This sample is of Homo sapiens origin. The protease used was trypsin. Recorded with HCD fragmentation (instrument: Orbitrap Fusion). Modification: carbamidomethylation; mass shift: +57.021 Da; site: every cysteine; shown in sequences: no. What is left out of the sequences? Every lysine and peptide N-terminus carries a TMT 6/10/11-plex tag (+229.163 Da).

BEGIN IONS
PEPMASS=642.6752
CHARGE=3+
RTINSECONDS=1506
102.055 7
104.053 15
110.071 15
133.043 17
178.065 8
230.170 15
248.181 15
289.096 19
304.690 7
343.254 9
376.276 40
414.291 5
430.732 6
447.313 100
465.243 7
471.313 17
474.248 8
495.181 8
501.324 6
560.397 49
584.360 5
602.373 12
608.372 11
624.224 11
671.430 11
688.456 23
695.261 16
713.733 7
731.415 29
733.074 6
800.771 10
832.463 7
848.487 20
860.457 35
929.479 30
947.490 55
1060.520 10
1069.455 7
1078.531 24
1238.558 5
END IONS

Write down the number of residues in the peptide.
Its length is 13 residues.

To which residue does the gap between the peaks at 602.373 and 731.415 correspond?
Peak-to-peak difference 129.042; matches glutamate (E), residue mass 129.043.

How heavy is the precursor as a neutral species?
Result 1925.004 Da; calc: (m/z − 1.00728) × 3.

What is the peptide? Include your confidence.
LASTEESMCQLAK
How sure: 0.99

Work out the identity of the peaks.
376.276: y1
447.313: y2
560.397: y3
688.456: y4
848.487: y5
343.254: b1
414.291: b2
501.324: b3
602.373: b4
731.415: b5
860.457: b6
947.490: b7
1078.531: b8
1238.558: b9
671.430: y4-NH3
584.360: b4-H2O
929.479: b7-H2O
1060.520: b8-H2O
832.463: a6
289.096: internal-CQ
102.055: Imm-E
104.053: Imm-M
133.043: Imm-C(cam)
230.170: tag ion

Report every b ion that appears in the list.
b1, b2, b3, b4, b5, b6, b7, b8 and b9.

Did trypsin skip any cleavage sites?
None.

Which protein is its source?
Huntingtin-interacting protein 1 (HIP1, O00291), residues 605 to 617.

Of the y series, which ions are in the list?
y1, y2, y3, y4 and y5.